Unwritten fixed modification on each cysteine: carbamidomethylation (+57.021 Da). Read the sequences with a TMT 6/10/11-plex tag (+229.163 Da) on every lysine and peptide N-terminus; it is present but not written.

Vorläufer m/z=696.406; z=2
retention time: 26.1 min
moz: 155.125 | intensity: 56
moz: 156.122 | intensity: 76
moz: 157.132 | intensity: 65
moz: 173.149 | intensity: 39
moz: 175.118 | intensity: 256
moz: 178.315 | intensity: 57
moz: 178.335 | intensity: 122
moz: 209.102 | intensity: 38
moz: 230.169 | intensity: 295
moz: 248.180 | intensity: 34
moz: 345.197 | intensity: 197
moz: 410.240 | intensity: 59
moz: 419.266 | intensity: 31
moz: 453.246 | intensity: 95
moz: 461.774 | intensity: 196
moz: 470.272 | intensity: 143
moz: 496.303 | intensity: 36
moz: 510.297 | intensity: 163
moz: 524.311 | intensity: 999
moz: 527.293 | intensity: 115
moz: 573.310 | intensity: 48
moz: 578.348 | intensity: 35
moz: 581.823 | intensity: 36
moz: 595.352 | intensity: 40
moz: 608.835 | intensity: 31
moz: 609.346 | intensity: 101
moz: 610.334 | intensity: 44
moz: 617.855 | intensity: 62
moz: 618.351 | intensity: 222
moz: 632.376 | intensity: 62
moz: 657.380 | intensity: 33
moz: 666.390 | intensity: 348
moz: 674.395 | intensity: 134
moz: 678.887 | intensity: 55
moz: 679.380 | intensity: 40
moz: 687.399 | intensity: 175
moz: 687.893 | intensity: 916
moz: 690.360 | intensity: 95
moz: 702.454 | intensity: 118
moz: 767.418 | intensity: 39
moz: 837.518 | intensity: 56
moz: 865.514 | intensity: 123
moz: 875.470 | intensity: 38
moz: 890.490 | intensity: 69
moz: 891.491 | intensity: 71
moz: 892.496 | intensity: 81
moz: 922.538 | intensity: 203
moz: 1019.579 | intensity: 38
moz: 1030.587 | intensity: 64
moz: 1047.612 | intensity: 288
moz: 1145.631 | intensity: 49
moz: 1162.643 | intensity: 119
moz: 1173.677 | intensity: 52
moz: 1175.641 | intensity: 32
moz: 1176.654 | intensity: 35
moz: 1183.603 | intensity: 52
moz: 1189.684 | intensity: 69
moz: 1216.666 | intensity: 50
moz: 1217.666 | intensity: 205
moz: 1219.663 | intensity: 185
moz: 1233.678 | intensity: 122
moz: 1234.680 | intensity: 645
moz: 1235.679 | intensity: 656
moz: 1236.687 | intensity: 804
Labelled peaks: [(175.118, "y1+"), (470.272, "y4+"), (527.293, "y5+"), (690.360, "y6+"), (1047.612, "y7+"), (524.311, "y7++"), (345.197, "b1+"), (702.454, "b2+"), (865.514, "b3+"), (922.538, "b4+"), (461.774, "b4++"), (510.297, "b5++"), (609.346, "b7++"), (453.246, "y4-NH3+"), (1030.587, "y7-NH3+"), (837.518, "a3+"), (687.399, "precursor-H2O++"), (687.893, "precursor-NH3++"), (578.348, "int(KYG)"), (230.169, "cleaved tag")]
Proposed peptides:
1) DKYGPPTR, probability 0.99
Mods: only the fixed ones
Calculated mass: 1390.7974 Da
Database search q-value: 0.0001

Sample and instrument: The sample originates from Homo sapiens. Conditions of this sample: material: cultured cells. Proteins were subjected to digestion with trypsin. The mass spectrometer used was Orbitrap Fusion Lumos, with HCD as the fragmentation method.